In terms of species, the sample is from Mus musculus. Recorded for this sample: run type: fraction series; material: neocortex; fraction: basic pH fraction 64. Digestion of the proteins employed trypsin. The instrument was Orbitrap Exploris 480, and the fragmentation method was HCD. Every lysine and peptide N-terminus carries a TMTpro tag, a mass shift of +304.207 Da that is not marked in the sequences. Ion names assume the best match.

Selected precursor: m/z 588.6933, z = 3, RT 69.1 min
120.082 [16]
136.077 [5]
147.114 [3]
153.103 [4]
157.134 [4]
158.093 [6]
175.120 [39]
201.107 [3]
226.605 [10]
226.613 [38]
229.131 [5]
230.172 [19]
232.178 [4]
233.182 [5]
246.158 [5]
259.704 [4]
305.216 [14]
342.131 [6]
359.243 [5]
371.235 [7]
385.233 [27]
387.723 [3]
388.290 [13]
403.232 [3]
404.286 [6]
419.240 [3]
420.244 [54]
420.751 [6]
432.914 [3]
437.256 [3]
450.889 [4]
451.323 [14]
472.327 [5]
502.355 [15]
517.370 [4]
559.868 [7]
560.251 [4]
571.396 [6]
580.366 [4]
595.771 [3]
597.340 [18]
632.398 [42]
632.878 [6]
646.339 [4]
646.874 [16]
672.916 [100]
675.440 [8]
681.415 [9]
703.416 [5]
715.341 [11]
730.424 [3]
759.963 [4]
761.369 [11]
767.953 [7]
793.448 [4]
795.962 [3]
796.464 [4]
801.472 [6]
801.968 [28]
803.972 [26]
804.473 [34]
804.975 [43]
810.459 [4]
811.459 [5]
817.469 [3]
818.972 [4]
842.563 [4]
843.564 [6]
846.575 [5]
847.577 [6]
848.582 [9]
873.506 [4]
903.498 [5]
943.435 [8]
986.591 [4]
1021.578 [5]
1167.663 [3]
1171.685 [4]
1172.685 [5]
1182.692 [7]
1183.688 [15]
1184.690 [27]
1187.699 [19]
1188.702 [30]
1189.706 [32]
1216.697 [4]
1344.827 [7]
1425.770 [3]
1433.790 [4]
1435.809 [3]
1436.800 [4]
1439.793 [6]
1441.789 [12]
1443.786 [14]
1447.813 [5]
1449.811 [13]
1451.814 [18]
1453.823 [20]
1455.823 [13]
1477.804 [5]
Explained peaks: 175.120 (y1 +R) | 246.158 (y2 +A) | 359.243 (y3 +L) | 472.327 (y4 +I) | 571.396 (y5 +V) | 502.355 (y6^2 +K) | 559.868 (y7^2 +D) | 1344.827 (y9 +PE) | 672.916 (y9^2) | 420.244 (b1 +D) | 646.339 (b3 +PE) | 761.369 (b4 +D) | 597.340 (b5^2 +K) | 646.874 (b6^2 +V) | 703.416 (b7^2 +I) | 759.963 (b8^2 +L) | 158.093 (y1-NH3) | 229.131 (y2-NH3) | 342.131 (internal PED) | 873.506 (internal PEDKV) | 986.591 (internal PEDKVI) | 305.216 (cleaved tag)
Peptide call: DPEDKVILAR (confidence 99%)
Elemental formula: C66[13C]14H136N16[15N]4O23 | Monoisotopic mass: 1763.0438 Da | Intensity explained: 30% | Bond coverage: 8 of 9 | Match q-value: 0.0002 | Protein match: Transmembrane emp24 domain-containing protein 9 (Tmed9, Q99KF1) | Residues: 91-100 | Residues whose order the peaks leave open: P2-E3